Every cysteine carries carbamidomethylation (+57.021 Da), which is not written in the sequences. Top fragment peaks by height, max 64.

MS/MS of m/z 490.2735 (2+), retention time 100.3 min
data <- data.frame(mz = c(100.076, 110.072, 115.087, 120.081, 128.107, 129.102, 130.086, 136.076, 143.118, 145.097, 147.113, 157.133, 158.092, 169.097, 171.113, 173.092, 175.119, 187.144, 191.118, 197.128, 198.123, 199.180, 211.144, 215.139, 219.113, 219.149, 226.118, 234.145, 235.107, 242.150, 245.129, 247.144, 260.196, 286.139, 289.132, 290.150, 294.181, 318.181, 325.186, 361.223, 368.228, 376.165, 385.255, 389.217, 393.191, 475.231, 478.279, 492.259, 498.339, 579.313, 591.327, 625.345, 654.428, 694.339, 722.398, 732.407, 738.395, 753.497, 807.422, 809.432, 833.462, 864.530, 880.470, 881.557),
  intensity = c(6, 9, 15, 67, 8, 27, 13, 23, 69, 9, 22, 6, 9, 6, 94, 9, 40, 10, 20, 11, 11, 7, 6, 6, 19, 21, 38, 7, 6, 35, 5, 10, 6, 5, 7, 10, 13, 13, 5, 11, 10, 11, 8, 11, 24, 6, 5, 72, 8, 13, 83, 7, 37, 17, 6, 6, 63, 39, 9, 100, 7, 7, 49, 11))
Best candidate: VAAFVVSMR 0.99
Mass error: +0.4 ppm
Share of listed intensity explained: 64%
Backbone bonds with an ion: 7 of 8
Observed mass: 978.532 Da
Order not fixed by the main ion series: S7-M8
Peak assignments: {"120.081": "immonium F", "143.118": "a2", "158.092": "y1-NH3", "171.113": "b2", "175.119": "y1", "191.118": "internal-AF-CO", "219.113": "internal-AF", "219.149": "internal-FV-CO", "242.150": "b3", "247.144": "internal-FV", "289.132": "y2-NH3", "290.150": "internal-AAF", "318.181": "internal-AFV", "361.223": "a4", "376.165": "y3-NH3", "389.217": "b4", "393.191": "y3", "475.231": "y4-NH3", "492.259": "y4", "591.327": "y5", "738.395": "y6", "809.432": "y7", "880.470": "y8"}

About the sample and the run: The sample: organism: microbial mat metagenome (Epsilon- and Gammaproteobacteria); material: filamentous microbial biofilm; setting: shallow-water marine gas vent, about 3 m depth; extract: total protein, Laemmli buffer and urea, in-gel trypsin digest; method: label-free nanoLC-MS/MS, C18, Q Exactive HF, data-dependent acquisition. The protease used was trypsin.